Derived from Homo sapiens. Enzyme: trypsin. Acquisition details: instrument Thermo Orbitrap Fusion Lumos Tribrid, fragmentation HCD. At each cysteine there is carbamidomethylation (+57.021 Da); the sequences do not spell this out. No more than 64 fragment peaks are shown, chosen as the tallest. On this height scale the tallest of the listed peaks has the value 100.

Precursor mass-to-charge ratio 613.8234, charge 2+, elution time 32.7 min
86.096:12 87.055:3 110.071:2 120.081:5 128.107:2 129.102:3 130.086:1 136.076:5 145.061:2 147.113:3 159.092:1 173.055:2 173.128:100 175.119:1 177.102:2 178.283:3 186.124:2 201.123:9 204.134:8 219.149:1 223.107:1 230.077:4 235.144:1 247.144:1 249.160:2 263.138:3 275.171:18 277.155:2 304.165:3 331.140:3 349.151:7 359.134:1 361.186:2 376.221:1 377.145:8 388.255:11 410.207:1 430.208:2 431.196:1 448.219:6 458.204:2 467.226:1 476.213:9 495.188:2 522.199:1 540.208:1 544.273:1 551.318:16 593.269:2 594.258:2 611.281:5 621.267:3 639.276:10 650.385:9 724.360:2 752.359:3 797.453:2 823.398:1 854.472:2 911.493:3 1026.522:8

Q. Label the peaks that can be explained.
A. 147.113 = y1 +K | 204.134 = y2 +G | 275.171 = y3 +A | 388.255 = y4 +I | 551.318 = y5 +Y | 650.385 = y6 +V | 797.453 = y7 +F | 854.472 = y8 +G | 911.493 = y9 +G | 1026.522 = y10 +D | 201.123 = b2 +SL | 129.102 = y1-H2O | 130.086 = y1-NH3 | 186.124 = y2-H2O | 173.128 = a2 | 145.061 = DG-CO internal | 173.055 = DG internal | 219.149 = FV-CO internal | 230.077 = DGG internal | 235.144 = VY-CO internal | 247.144 = FV internal | 249.160 = YI-CO internal | 263.138 = VY internal | 277.155 = YI internal | 304.165 = GFV internal | 361.186 = GGFV internal | 376.221 = VYI internal | 377.145 = DGGF internal | 410.207 = FVY internal | 467.226 = GFVY internal | 86.096 = L/I immonium | 120.081 = F immonium | 136.076 = Y immonium

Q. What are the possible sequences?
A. SLDGGFVYIAGK (0.99)

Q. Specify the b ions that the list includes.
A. b2.